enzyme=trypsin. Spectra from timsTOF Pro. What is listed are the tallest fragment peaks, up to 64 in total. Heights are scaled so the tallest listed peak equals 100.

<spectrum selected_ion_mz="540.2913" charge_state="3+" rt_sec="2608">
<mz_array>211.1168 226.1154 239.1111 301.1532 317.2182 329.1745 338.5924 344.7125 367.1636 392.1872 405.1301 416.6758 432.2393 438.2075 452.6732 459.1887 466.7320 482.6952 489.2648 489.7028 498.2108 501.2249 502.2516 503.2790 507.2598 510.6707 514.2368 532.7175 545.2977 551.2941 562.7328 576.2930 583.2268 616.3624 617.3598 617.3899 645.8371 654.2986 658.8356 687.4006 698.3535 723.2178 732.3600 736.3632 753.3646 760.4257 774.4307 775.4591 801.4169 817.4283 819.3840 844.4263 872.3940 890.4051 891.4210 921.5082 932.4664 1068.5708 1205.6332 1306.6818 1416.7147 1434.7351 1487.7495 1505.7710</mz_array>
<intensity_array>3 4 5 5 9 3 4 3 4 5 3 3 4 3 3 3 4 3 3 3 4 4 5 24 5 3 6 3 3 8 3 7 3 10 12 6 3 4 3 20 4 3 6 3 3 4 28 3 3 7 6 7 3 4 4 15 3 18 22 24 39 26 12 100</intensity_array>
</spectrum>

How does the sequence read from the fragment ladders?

The 3+ precursor at m/z 540.2913 corresponds to a neutral mass of 1617.852 Da.

y series, C-terminal residue first, counted from water plus a proton (19.018):
y? 317.2182: +298.2004 = unidentified residues
y? 432.2393: +115.0211 = D
y? 503.2790: +71.0397 = A
y? 616.3624: +113.0834 = L/I
y? 687.4006: +71.0382 = A
y? 774.4307: +87.0301 = S
y? 921.5082: +147.0775 = F
y? 1068.5708: +147.0626 = F
y? 1205.6332: +137.0624 = H
y? 1306.6818: +101.0486 = T
y? 1434.7351: +128.0533 = Q
y? 1505.7710: +71.0359 = A
Last y ion to MH+: 113.09 = L/I

b series read N-terminus first; origin at a proton (1.007):
b? 551.2941: +550.2868 = unidentified residues
b? 698.3535: +147.0594 = F
b? 932.4664: +234.1129 = a gap that may be A + Y, or F + S, or H + P (this step gives no order)

Partial sequence: LAQTHFFSALAD{298.2004}. Each L may be isoleucine.

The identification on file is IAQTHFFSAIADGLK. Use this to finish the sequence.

GLK accounts for the 298.2004 gap (calc. 298.200).
Peptide mass: 1617.851 Da (calculated).

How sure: 99%
Peak assignments: {"1505.7710": "y14", "1416.7147": "y13-H2O", "774.4307": "y8", "1434.7351": "y13", "503.2790": "y5", "1306.6818": "y12", "1205.6332": "y11", "687.4006": "y7", "1068.5708": "y10", "921.5082": "y9", "1487.7495": "y14-H2O", "616.3624": "y6", "317.2182": "y3", "551.2941": "b5", "514.2368": "int QTHF", "502.2516": "b9++", "239.1111": "int TH", "698.3535": "b6", "432.2393": "y4", "466.7320": "b8++", "932.4664": "b8", "438.2075": "int AQTH", "211.1168": "int TH-CO"}